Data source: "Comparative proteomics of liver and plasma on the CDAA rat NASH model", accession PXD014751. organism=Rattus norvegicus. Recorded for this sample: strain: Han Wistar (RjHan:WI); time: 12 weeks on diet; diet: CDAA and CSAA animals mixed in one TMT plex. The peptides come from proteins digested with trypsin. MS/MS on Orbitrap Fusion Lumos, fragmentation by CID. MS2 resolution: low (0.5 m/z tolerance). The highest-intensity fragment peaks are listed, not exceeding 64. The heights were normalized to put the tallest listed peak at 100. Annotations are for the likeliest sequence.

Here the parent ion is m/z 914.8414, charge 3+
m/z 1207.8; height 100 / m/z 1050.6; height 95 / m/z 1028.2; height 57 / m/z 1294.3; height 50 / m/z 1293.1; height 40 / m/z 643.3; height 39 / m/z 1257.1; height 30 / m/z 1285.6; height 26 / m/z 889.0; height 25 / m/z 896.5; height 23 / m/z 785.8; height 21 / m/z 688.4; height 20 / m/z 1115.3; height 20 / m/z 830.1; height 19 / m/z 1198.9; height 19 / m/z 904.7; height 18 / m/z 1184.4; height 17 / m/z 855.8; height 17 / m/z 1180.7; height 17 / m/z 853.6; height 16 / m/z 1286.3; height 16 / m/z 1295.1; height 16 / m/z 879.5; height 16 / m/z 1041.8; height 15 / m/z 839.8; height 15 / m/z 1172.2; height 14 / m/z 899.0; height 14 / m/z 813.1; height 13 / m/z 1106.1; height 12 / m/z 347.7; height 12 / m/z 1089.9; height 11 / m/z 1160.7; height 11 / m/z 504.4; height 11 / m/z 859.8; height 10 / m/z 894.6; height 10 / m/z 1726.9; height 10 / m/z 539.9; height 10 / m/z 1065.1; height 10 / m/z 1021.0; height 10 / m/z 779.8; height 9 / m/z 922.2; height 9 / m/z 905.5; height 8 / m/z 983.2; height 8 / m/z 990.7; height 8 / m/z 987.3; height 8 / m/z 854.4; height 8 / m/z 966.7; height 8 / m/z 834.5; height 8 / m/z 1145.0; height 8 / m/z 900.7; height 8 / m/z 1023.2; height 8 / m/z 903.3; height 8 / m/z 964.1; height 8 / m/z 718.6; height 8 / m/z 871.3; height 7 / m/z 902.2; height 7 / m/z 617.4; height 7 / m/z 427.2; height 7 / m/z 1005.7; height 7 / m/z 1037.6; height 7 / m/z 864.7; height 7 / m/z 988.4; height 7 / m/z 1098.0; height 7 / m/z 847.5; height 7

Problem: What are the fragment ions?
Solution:
504.4,y2 +QK(tmt)
617.4,y3 +L
688.4,y4 +A
889.0,y14(2+)
1050.6,y17(2+) +PIL
1115.3,y18(2+) +E
1172.2,y19(2+) +N
1207.8,y20(2+) +A
427.2,b6(2+)
966.7,b7 +L
1037.6,b8 +A
1285.6,b10 +FT
1028.2,b17(2+)
1041.8,y17-H2O(2+)
1106.1,y18-H2O(2+)
643.3,b4 or b10(2+)
779.8,y12(2+) or b13(2+)
853.6,y13(2+) or b6
1184.4,b20(2+) or b9

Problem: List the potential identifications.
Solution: (tmt)-VANEPILAFTQGSPERDALQK(tmt)
Confidence: almost certain